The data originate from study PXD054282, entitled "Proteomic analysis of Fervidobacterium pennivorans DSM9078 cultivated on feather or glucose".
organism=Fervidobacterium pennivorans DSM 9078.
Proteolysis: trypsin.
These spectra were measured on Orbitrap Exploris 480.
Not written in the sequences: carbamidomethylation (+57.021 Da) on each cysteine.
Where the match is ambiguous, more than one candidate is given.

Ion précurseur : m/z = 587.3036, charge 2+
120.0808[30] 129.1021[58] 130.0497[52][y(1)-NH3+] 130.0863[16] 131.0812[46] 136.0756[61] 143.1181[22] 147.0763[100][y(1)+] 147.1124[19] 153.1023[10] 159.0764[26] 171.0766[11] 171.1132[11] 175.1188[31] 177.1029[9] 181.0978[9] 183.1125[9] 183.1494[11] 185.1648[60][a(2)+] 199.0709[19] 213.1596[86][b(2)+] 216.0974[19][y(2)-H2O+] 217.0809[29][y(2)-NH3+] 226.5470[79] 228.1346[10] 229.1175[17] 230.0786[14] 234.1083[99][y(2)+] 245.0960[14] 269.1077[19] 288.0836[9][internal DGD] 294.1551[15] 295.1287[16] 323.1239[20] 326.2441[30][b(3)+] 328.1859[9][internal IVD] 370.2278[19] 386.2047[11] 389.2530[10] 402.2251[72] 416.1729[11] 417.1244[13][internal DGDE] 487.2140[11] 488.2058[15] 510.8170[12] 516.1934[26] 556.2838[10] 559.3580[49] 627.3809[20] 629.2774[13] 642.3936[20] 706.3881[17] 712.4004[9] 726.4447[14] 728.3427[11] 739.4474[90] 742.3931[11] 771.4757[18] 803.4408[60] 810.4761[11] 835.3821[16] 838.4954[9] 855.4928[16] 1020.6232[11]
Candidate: VLIVDGDEVSQ - 99%
Calculated monoisotopic mass: 1172.5925 Da; Precursor error: +0.1 ppm; Bonds covered: 4 of 10; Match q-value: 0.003; Source protein: ABC-type Fe3+-hydroxamate transport system, periplasmic component (Ferpe_0795, H9UBL8); Protein's organism: Fervidobacterium pennivorans; Stretches of unproven order: V1-L2, V4-V9